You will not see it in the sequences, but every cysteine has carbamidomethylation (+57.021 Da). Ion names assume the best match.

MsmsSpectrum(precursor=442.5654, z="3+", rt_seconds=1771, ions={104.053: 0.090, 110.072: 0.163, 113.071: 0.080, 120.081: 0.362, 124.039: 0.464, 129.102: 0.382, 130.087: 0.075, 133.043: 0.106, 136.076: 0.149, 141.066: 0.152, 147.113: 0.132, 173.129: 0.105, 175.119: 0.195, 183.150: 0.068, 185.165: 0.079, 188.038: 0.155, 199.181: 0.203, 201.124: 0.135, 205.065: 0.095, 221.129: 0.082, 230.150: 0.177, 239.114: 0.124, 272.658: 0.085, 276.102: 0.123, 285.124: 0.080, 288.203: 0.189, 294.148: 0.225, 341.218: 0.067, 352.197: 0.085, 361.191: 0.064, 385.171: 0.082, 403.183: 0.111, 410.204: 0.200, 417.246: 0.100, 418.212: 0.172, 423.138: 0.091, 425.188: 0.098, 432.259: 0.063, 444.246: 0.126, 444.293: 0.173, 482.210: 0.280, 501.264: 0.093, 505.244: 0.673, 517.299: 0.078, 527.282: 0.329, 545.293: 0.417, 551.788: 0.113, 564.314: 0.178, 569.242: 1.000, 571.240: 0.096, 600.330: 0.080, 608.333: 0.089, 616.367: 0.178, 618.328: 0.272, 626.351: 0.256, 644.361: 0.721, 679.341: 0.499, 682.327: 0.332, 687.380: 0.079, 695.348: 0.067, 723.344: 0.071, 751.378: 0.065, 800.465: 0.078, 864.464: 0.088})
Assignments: 147.113 y1 +K, 294.148 y2 +M(ox), 425.188 y3 +M, 482.210 y4 +G, 569.242 y5 +S, 285.124 y5^2, 682.327 y6 +I, 444.246 b4, 545.293 b5 +T, 644.361 b6 +V, 129.102 y1-H2O, 130.087 y1-NH3, 230.150 y2-CH4SO, 361.191 y3-CH4SO, 418.212 y4-CH4SO, 505.244 y5-CH4SO, 618.328 y6-CH4SO, 527.282 b5-H2O, 626.351 b6-H2O, 517.299 a5, 616.367 a6, 276.102 internal SGM, 403.183 internal SDTV, 423.138 internal SGMM(ox), 104.053 imm. M
Rank 1: KLSDTVISGMM(ox)K (prob. 0.95)
Mods: oxidation on M11
Molecular formula: C55H100N14O19S2
Calculated monoisotopic mass: 1324.6731 Da
Cleavages seen: 8 of 11
Protein match: ABC-type transporter, periplasmic component: PAAT family (H16_A0472, Q0KEE9)
Location: 244-255
Neutral mass: 1324.674 Da
Order not shown by the fragments: K1-D4

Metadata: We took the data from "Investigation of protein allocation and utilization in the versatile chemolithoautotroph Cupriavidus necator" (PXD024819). The biological source of the sample is Cupriavidus necator H16. Experimental condition: strain: H16 (DSM 428); genome: GCA_000009285.2; material: whole cells; setting: chemostat steady state; medium: minimal medium, ammonium limitation (fructose carbon source); dilution rate: 0.25 per hour. Digestion: trypsin. Run on Q Exactive HF, fragmented with HCD.